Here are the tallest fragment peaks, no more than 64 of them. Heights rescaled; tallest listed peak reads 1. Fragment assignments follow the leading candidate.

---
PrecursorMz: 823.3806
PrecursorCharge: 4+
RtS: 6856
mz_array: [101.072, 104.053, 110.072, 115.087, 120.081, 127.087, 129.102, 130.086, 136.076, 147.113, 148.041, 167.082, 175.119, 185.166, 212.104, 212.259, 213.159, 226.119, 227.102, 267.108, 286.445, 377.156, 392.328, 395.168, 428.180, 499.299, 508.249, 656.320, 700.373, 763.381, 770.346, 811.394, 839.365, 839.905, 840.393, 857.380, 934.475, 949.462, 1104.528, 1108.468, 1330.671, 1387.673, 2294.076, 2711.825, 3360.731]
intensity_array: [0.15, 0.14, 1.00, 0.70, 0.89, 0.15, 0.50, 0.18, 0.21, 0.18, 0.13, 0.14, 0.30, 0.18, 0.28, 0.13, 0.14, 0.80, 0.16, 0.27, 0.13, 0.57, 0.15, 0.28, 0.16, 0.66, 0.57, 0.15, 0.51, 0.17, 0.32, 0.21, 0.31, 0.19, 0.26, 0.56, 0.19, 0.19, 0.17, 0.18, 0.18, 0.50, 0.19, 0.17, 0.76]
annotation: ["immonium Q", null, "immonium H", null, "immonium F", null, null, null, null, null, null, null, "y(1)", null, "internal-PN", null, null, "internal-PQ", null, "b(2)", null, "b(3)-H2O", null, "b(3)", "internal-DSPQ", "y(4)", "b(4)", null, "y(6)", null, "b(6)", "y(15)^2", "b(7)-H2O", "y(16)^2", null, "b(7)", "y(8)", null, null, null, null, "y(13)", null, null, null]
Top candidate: HEQIFDSPQGPNFN[Deamidated]GPHGPGNQSFSNPLNR, 50%; else HEQIFDSPQ[Deamidated]GPNFNGPHGPGNQSFSNPLNR, 25%; else HEQIFDSPQGPN[Deamidated]FNGPHGPGNQSFSNPLNR, 10%; else HEQIFDSPQGPNFNGPHGPGNQSFSNPLNR with an M+1 precursor, 5%
Organism: Homo sapiens
Observed mass: 3289.493 Da

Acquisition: Origin (species): Homo sapiens. The sample: strain: primary human umbilical vein endothelial cells (HUVEC); material: cells; extract: nuclear protein fraction; treatment: untreated control; method: Q Exactive, data-dependent label-free. Enzyme used for proteolysis: trypsin. Peptides were fragmented with HCD.